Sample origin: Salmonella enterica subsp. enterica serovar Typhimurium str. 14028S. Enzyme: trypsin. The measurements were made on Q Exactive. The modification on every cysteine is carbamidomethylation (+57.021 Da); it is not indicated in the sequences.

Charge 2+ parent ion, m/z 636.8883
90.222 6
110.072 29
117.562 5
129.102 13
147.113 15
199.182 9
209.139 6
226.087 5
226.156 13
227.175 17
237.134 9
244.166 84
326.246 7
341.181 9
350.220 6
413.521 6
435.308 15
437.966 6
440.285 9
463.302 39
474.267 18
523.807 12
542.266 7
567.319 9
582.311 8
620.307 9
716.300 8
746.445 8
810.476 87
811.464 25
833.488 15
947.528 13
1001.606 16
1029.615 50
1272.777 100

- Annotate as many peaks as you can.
  110.072 is imm. H, 129.102 is y1-H2O, 147.113 is y1, 199.182 is a2, 209.139 is int. VH-CO, 226.156 is y2-H2O, 227.175 is b2, 237.134 is int. VH, 244.166 is y2, 326.246 is b3, 350.220 is int. LVH, 435.308 is a4, 440.285 is y4, 463.302 is b4, 474.267 is y9++, 523.807 is y10++, 746.445 is b7, 810.476 is y8, 833.488 is b8, 947.528 is y9, 1029.615 is b10

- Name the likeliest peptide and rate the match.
  LLVHPSVSPVPK (prob. 99%)

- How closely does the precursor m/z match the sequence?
  Theoretical m/z = 636.8874, thus error = +1.5 ppm.

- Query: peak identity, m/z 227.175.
  m/z 227.175 is b2: the first 2 residues (LL), charge 1+.

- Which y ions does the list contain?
  y1, y2, y4, y8, y9 and y10.

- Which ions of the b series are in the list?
  b2, b3, b4, b7, b8 and b10.